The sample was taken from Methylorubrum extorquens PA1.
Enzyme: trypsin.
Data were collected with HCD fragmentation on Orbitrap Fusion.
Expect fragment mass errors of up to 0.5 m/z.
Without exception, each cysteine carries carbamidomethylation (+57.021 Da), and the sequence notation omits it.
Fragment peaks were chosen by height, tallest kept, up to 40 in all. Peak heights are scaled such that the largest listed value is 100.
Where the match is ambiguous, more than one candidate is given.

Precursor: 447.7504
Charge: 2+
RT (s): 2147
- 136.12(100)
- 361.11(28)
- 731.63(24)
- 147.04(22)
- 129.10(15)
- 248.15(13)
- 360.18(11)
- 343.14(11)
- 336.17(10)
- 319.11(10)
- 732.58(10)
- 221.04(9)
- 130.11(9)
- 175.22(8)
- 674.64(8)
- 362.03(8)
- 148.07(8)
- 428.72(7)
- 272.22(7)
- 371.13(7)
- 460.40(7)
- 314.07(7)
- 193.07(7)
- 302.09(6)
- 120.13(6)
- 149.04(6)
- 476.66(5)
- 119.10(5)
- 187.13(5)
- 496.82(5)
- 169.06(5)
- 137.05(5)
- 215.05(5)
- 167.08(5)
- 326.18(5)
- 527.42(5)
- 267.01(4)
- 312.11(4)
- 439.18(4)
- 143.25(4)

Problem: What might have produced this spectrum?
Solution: YGDVVLTK (0.99)

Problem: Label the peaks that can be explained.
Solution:
  129.10 y_1-H2O+
  147.04 y_1+
  193.07 a_2+
  221.04 b_2+
  248.15 y_2+
  336.17 b_3+
  343.14 y_3-H2O+
  361.11 y_3+
  362.03 y_3+ isotope
  460.40 y_4+
  674.64 y_6+
  731.63 y_7+
  732.58 y_7+ isotope

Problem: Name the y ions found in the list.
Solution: y1, y2, y3, y4, y6 and y7.

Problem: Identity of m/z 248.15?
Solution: At m/z 248.15: y_2+, corresponding to the last 2 residues (TK), charge 1+.